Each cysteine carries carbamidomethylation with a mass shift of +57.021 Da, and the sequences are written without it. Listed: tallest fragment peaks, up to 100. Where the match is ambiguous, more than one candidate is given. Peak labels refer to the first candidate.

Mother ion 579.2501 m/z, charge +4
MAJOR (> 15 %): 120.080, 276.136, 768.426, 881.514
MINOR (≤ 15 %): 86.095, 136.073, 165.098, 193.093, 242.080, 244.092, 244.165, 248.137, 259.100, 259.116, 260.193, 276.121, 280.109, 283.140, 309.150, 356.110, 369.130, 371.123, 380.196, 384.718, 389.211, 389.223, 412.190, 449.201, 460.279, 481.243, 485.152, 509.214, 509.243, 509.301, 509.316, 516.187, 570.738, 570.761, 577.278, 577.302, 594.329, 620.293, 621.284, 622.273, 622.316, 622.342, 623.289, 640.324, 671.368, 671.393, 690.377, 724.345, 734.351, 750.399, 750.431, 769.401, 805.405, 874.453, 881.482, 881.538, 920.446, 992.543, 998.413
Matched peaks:
86.095,immonium L/I
136.073,immonium Y
356.110,b3-H2O
485.152,b4-H2O
570.761,y10++
577.278,y5
620.293,y11++
690.377,y6
805.405,y7
Peptide matches:
  EDEEESLNEVGYDDIGGCRK - 0.90
Chemical formula: C93H144N26O41S
Error: +0.4 ppm
Matched intensity: 10%
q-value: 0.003
From protein: Transitional endoplasmic reticulum ATPase (VCP, P55072)
Location: 192-211
Protein's organism: Homo sapiens
Order not shown by the fragments: E1-E9, G11-D13, G16-K20

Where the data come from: Sample from Homo sapiens. The protease here was trypsin. MS instrument: TripleTOF 5600.